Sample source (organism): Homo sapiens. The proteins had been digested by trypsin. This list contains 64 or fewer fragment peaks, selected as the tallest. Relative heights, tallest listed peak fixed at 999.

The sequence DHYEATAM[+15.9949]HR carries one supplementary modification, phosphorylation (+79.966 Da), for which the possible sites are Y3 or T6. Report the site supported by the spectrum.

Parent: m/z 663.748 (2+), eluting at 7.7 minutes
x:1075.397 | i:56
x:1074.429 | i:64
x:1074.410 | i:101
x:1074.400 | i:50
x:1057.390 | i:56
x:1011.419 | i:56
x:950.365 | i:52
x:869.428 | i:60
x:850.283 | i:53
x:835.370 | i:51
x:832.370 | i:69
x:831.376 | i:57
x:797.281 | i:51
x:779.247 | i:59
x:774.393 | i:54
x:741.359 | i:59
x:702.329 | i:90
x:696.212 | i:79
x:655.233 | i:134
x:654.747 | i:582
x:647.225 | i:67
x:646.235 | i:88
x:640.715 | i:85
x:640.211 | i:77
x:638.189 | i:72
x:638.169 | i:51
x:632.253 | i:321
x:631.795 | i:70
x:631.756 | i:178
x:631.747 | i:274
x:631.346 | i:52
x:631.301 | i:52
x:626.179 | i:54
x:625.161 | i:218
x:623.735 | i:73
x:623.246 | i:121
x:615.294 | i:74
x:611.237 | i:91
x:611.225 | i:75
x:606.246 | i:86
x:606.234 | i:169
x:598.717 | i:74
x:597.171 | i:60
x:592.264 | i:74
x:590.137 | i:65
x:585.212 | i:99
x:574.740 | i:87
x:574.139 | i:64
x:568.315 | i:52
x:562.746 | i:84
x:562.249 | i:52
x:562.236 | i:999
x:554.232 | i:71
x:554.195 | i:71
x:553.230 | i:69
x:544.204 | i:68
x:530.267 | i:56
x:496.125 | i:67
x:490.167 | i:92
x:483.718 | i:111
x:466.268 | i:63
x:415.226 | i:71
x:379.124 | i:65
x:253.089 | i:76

DHY[+79.9663]EATAM[+15.9949]HR, modified at Y3. The ion evidence from b4 at 625.161, b5 at 696.212 and y6 at 702.329 matches a modified Y3 and not a modification on T6.

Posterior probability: 99%
Marked peaks: y5 at 631.301 | y6 +A at 702.329 | y7 +E at 831.376 | y8 +Y[+79.9663] at 1074.410 | y9^2 +H at 606.234 | b2 +DH at 253.089 | b3 +Y[+79.9663] at 496.125 | b4 +E at 625.161 | b5 +A at 696.212 | y8-NH3 at 1057.390 | b6-H2O at 779.247 | b7-H2O at 850.283 | a4 at 597.171 | parent-CH4SO^2 at 631.747 | parent-H2O^2 at 654.747 | parent-NH3^2 at 655.233 | parent-CH4SO^2 isotope at 632.253